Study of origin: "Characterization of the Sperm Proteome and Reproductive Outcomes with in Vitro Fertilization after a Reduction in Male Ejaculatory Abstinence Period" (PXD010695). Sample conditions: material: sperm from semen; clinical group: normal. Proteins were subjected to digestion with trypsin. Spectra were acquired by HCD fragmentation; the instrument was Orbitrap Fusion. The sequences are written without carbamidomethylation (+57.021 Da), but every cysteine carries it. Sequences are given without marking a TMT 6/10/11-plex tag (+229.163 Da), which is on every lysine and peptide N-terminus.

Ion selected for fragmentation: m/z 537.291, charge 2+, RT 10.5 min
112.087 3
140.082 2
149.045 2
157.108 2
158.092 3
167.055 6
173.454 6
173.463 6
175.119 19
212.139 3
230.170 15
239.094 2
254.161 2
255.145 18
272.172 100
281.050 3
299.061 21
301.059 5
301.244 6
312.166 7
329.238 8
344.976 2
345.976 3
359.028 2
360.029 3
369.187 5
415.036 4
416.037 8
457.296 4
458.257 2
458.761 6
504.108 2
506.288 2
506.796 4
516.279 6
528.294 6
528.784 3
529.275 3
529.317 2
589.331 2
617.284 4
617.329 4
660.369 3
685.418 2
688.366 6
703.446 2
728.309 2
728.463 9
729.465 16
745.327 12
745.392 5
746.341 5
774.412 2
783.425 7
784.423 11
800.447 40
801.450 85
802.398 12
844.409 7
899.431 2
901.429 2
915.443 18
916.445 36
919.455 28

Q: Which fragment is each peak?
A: 272.17: y(2) | 175.12: y(1) | 255.15: y(2)-NH3 | 230.17: whole tag | 802.40: b(6) | 745.33: y(7) | 329.24: b(1) | 312.17: y(3)-NH3 | 688.37: b(4) | 301.24: a(1) | 528.29: p-H2O++ | 369.19: y(4)-NH3 | 745.39: b(5) | 457.30: b(2) | 617.33: b(3) | 617.28: y(6) | 528.78: p-NH3++ | 158.09: y(1)-NH3 | 112.09: immonium R-NH3 | 660.37: a(4) | 728.31: y(7)-NH3 | 157.11: y(1)-H2O | 774.41: a(6) | 254.16: y(2)-H2O | 589.33: a(3)

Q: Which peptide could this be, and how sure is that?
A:
  VQCAGGPR 99%